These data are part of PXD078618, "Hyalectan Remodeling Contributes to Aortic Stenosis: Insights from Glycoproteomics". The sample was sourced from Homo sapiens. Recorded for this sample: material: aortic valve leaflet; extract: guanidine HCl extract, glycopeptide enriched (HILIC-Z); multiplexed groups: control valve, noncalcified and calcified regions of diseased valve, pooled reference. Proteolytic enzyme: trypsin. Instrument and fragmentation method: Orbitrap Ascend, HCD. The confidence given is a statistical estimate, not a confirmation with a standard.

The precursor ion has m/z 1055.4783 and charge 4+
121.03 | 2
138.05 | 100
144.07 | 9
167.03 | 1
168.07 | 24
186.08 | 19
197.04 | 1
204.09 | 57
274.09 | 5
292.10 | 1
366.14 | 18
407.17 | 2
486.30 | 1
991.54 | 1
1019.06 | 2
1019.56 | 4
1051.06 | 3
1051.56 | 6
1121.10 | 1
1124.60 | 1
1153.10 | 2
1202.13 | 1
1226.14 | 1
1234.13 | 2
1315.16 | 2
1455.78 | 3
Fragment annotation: no ion series assigned
Possible peptides: none found